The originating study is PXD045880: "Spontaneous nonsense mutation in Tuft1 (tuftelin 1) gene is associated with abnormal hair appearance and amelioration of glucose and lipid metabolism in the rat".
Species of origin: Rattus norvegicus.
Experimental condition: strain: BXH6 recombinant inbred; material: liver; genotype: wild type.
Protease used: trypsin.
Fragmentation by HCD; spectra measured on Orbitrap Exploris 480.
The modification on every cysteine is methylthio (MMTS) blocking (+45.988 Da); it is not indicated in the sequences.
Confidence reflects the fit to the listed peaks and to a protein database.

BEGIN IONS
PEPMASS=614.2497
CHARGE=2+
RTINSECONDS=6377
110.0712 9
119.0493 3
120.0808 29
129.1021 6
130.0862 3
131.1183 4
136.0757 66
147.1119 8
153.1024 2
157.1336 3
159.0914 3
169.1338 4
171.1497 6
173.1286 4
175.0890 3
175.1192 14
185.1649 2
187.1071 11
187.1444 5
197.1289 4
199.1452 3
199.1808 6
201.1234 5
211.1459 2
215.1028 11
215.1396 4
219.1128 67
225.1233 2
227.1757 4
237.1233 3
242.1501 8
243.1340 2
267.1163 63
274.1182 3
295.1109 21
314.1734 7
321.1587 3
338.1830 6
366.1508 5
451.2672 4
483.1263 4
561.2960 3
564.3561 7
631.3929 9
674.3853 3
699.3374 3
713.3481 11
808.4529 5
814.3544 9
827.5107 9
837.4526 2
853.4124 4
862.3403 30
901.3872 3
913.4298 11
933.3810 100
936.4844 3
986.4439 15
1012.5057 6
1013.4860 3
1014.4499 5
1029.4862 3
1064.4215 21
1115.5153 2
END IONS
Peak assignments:
imm(Y) 136.0757
y1 175.1192
int LL-CO 199.1808
int LL 227.1757
a2 267.1163
b2 295.1109
y2-NH3 321.1587
y2 338.1830
b3 366.1508
y3 451.2672
int ACCL 483.1263
y4 564.3561
y5 713.3481
y6 862.3403
y7 933.3810
y8 1064.4215
Peptide candidates:
1. YMACCLLYR - confident
Modified residues: only the fixed ones
Molecular formula: C52H82N12O12S5
Bonds covered: 8 of 8
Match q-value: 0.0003
Measured neutral mass: 1226.485 Da
Order not shown by the fragments: none